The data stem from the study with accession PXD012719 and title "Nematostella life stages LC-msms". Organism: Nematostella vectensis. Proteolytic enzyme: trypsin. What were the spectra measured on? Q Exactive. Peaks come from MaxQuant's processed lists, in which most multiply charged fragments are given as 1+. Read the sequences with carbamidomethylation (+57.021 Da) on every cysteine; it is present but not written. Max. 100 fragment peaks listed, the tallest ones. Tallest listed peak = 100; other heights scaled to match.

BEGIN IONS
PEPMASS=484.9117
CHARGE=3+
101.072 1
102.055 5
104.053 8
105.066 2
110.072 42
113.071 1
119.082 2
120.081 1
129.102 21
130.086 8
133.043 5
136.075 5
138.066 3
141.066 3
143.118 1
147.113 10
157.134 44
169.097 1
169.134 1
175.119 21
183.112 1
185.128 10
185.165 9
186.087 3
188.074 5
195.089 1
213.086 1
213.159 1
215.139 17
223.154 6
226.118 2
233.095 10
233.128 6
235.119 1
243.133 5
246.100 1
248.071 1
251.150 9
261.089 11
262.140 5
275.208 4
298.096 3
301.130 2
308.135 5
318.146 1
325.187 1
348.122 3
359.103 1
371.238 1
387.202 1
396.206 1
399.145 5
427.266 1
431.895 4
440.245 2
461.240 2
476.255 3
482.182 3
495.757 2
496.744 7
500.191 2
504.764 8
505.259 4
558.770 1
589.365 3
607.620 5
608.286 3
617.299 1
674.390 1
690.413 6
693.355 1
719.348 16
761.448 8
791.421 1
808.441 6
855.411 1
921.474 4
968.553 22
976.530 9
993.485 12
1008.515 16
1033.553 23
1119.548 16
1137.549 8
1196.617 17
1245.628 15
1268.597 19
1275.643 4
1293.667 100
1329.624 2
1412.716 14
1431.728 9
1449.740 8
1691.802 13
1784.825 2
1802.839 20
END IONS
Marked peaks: 147.113 [y1] | 275.208 [y2] | 589.365 [y5] | 690.413 [y6] | 761.448 [y7] | 921.474 [y8] | 461.240 [y8++] | 1008.515 [y9] | 504.764 [y9++] | 1137.549 [y10] | 1268.597 [y11] | 185.128 [b2] | 129.102 [y1-H2O] | 130.086 [y1-NH3] | 495.757 [y9-H2O++] | 1119.548 [y10-H2O] | 157.134 [a2] | 348.122 [internal-MES] | 102.055 [immonium E] | 104.053 [immonium M] | 133.043 [immonium C(cam)]
First choice: AIMESCATSNLKK 0.99
Modifications: only the fixed ones; Chemical formula: C59H105N17O21S2; Precursor mass error: +1.4 ppm; Matched intensity: 28%; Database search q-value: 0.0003; From protein: 10-formyltetrahydrofolate dehydrogenase (NEMVEDRAFT_v1g200699, A7RQR3); Position in protein: 629-641; Species: Nematostella vectensis; Order not fixed by the main ion series: A1-I2, S9-L11